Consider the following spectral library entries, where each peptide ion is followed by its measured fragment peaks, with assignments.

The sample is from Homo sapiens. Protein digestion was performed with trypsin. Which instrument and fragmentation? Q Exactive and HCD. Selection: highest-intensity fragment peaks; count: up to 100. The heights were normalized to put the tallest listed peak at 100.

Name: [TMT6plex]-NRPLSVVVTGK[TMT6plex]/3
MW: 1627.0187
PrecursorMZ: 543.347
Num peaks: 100
120.081 5
171.149 7
173.150 6
175.118 5
175.156 3
176.159 5
183.149 7
188.160 3
199.144 3
201.123 3
229.167 6
230.170 80 whole tag
236.663 3
248.180 49
250.660 6 b2^2
288.202 8
290.673 7 b3-NH3^2
295.168 21
303.223 11
309.166 7
331.217 34
341.731 8
344.213 6 b1
365.238 5
367.728 3
373.687 6
376.276 38 y1
376.734 3
378.221 3
379.231 3
381.726 8
385.247 21 SVVV internal
386.260 3
390.732 3 b5-NH3^2
393.233 4
399.244 26 b5^2
402.291 14
412.275 6
430.286 30
433.297 53 y2
434.781 65
447.312 20
448.287 13
448.779 33 b6^2
452.269 3
458.291 8
473.329 10
480.265 18
483.287 17 b2-NH3
484.317 29
497.819 5
498.313 43 b7^2
500.317 3 b2
516.333 3 y8^2
521.855 6
522.296 14
523.344 5
533.343 5
534.345 100 y3
534.862 5
547.848 19 b8^2
560.396 6
574.821 7
584.373 3
598.874 3
617.324 5
633.413 53 y4
635.891 3
656.447 6
657.449 70
693.425 11 b4-NH3
699.934 3
711.463 3
732.482 20 y5
735.452 19
735.952 29
736.456 33
756.517 11
762.443 11
779.469 3 b5-H2O
780.455 20 b5-NH3
797.484 8 b5
831.546 3 y6
851.530 8
857.571 6
868.555 18 a6
879.525 15 b6-NH3
896.552 17 b6
918.583 3 y7
928.604 12
929.599 13
932.609 6
967.625 17 a7
978.596 8 b7-NH3
995.617 21 b7
1066.689 11
1128.715 6 y9
1311.777 3
1313.777 7
1315.774 5
Assignment confidence: 99%

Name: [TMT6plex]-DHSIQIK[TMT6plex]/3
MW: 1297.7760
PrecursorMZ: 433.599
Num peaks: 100
120.081 5
136.076 2
158.092 1
173.128 12 SI-CO internal
173.149 2
175.119 4
176.160 3
179.093 1
186.153 2
188.160 4
196.145 1
197.128 10
201.124 4 SI internal
214.155 2 IQ-CO internal
218.629 2
219.147 1
225.098 1 HS internal
227.132 2
227.634 67
227.645 2
229.167 3
230.170 53 whole tag
232.626 1 b2-H2O^2
241.129 2
241.631 51 b2^2
242.150 3 IQ internal
247.197 5
248.181 20
253.139 4
262.144 11
267.137 1
271.150 17
273.213 5
276.142 32 b3-H2O^2
284.656 1
285.147 31 b3^2
285.162 1
300.207 9
309.681 5
315.260 2
318.687 22
327.692 10
330.234 1
332.684 2 b4-H2O^2
344.214 4
345.197 54 b1
358.229 2
359.250 1 y1-NH3
365.238 2
375.274 3
376.275 100 y1
382.488 1
384.233 2
386.261 2
396.713 1 b5-H2O^2
401.262 6
401.287 2
401.723 8
401.786 3
405.718 2 b5^2
418.277 2
425.266 2
431.257 3
445.257 5
453.258 2 b6-H2O^2
454.261 18 a2
460.282 1
461.790 1
464.246 1 b2-H2O
475.792 1
482.256 57 b2
487.309 1
488.360 1
489.360 51 y2
499.343 1
499.786 2
508.295 7
523.344 6
525.298 4
539.278 5
541.293 18 a3
551.278 30 b3-H2O
568.286 2
569.288 54 b3
599.406 5 y3-H2O
600.391 35 y3-NH3
617.418 32 y3
637.388 4
644.439 1
654.376 5 a4
664.363 5 b4-H2O
682.372 11 b4
691.400 1
695.471 1
708.424 20
711.435 4
712.430 5
730.506 4 y4
810.431 2 b5
1265.652 1
Assignment confidence: 99%

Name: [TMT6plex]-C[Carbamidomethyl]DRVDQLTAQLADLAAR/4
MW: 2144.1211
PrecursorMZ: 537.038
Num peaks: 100
136.076 3
141.066 2
145.098 3 TA-CO internal
157.134 4 LA-CO internal
158.093 13 y1-NH3
173.093 3 TA internal
175.119 31 y1
185.129 5 LA internal
186.124 1
187.071 3 AD internal
196.145 3
197.129 4
200.104 5 AQ internal
201.124 11 DL-CO internal
215.103 1 VD internal
229.119 8 DL internal
229.130 14 y2-NH3
230.171 4 whole tag
244.093 1 DQ internal
246.157 9 y2
248.181 2
299.062 1
300.154 16 LAD internal
300.169 6 y3-NH3
317.174 2
317.194 32 y3
325.188 3
331.168 6 b3^2
351.850 2
366.706 1
371.192 5 ADLA internal
376.277 4
380.703 2 b4^2
389.216 4
390.202 3 b1
400.539 4
402.225 1
406.544 6
411.188 3
413.250 4 y4-NH3
414.887 3
420.242 1 y8-H2O^2
424.220 1
429.210 3 b5-H2O^2
430.278 74 y4
437.717 4
438.217 100 b5^2
446.731 10
488.249 6
489.361 1
493.732 4 b6-NH3^2
501.745 4
502.246 66 b6^2
505.228 10 b2
522.258 1
528.280 4 y5-NH3
544.791 26
545.306 61 y5
550.274 1 b7-NH3^2
558.788 30 b7^2
573.301 2
586.802 5
587.298 25
595.315 18
598.334 1 y6-H2O
600.307 53 b8-H2O^2
608.817 8
609.312 46 b8^2
616.343 56 y6
619.400 1
621.829 3
622.818 8
630.833 16
635.826 12 b9-H2O^2
644.302 3 b3-NH3
644.344 2
644.831 37 b9^2
653.344 33
694.862 18
699.853 3 b10-H2O^2
708.358 1
708.861 48 b10^2
718.302 1
729.427 26 y7
742.890 5
743.383 6
840.462 2 y8-NH3
841.462 2 y8-NH3 M+1
857.485 2 y8
858.398 5 b5-NH3
875.425 9 b5
928.525 1 y9
986.461 6 b6-NH3
1003.487 4 b6
1088.571 1 a7
1116.567 3 b7
1260.672 6
1261.660 4
1288.655 7 b9
1416.709 3 b10
Assignment confidence: 99%